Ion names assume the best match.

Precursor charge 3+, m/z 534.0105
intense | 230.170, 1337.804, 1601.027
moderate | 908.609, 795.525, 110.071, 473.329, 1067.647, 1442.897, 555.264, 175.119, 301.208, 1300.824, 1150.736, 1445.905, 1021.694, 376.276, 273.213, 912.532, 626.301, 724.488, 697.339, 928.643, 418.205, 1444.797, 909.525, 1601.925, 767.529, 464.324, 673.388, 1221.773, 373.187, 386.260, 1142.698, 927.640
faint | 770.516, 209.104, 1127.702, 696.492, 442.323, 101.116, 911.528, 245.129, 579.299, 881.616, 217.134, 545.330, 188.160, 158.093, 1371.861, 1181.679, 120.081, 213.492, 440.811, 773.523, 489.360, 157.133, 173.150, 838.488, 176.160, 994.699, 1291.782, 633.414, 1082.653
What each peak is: 376.276 (y1 +K[+229.1629]), 473.329 (y2 +P), 927.640 (y4 +PK[+229.1629]), 464.324 (y4²⁺), 301.208 (b1 +[+229.1629]-A), 545.330 (b3 +PF), 673.388 (b4 +Q), 1127.702 (b6 +PK[+229.1629]), 273.213 (a1), 120.081 (F immonium), 230.170 (tag ion)
Likeliest peptide: [+229.1629]-APFQPK[+229.1629]PK[+229.1629]
Reliability: very likely, 90%
PTMs: a TMT 6/10/11-plex tag on the N-terminus, a TMT 6/10/11-plex tag on K6 and a TMT 6/10/11-plex tag on K8; Calculated monoisotopic mass: 1599.0117 Da; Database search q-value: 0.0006; Source protein: WD repeat-containing protein 46 (WDR46, O15213); Protein positions: 548-555; Taxon: Homo sapiens

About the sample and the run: Species: Homo sapiens. Recorded for this sample: material: esophageal biopsy; multiplexed: Barrett's esophagus, paired adjacent normal and non-Barrett's control biopsies. Proteolytic enzyme: trypsin. For these measurements the instrument was Q Exactive HF-X. The software merged each recognised isotope cluster into one peak at charge 1.